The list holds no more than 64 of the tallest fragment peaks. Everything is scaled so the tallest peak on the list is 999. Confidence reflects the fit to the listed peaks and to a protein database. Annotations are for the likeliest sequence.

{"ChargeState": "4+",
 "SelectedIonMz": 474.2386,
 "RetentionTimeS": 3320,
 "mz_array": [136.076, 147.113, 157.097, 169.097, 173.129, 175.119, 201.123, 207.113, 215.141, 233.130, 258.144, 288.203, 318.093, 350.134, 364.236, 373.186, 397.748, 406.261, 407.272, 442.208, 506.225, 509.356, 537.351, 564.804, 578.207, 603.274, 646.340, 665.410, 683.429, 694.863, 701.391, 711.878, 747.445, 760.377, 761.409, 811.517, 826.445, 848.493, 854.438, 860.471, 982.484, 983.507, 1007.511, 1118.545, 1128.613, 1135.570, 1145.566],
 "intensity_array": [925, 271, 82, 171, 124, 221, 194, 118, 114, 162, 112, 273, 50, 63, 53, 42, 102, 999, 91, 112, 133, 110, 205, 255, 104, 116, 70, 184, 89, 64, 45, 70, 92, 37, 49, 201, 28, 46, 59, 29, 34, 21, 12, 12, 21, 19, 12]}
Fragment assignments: {"147.113": "y1 +K", "811.517": "y7", "406.261": "y7^2+", "564.804": "y10^2+ +SDD", "646.340": "y11^2+ +Y", "694.863": "y12^2+ +P", "157.097": "b2 +VG", "506.225": "b5 +SFD", "603.274": "b6 +P", "258.144": "y2-NH3", "397.748": "y7-NH3^2+", "373.186": "b4-H2O", "318.093": "internal-SDD", "350.134": "internal-SFD", "537.351": "internal-PRLGI", "578.207": "internal-PYSDD", "665.410": "internal-PRLGIQ", "136.076": "Y immonium"}
Matches:
  VGSFDPYSDDPRLGIQK (prob. 90%)
PTMs: none; Formula: C84H128N22O28; Monoisotopic mass: 1892.9268 Da; Mass error: -0.8 ppm; Cleavages seen: 6 of 16; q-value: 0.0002; Protein: LLGL scribble cell polarity complex component 2 (Llgl2, Q3TJ91); Position in protein: 493-509; Taxon: Mus musculus

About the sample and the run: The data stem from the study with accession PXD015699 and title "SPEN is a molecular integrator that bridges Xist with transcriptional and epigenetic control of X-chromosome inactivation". This sample is of Mus musculus origin. enzyme=trypsin. Which instrument and fragmentation? Q Exactive HF-X and HCD.